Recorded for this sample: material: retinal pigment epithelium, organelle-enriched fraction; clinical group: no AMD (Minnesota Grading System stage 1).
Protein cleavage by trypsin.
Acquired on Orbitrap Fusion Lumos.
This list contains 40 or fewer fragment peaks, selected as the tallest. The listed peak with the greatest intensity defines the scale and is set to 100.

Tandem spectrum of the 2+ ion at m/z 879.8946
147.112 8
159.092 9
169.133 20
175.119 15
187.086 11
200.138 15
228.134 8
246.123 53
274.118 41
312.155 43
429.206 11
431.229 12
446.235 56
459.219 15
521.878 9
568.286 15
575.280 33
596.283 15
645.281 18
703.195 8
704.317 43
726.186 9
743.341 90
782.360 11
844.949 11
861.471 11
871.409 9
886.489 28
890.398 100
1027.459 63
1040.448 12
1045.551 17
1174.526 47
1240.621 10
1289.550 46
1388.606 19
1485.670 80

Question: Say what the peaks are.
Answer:
159.092	immonium W
175.119	y1
246.123	a2
274.118	b2
312.155	int(PVD)
429.206	y4-NH3
446.235	y4
459.219	int(PVDF)
575.280	y5
596.283	int(PVDFH)
645.281	y10++
704.317	y6
743.341	y12++
782.360	int(PVDFHW)
890.398	y7
1027.459	y8
1174.526	y9
1289.550	y10
1388.606	y11
1485.670	y12

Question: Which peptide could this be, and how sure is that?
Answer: SWPVDFHWEEPSSR
Match confidence: confident

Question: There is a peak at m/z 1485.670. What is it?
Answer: For m/z 1485.670, the assignment is y12: the last 12 residues (PVDFHWEEPSSR), charge 1+.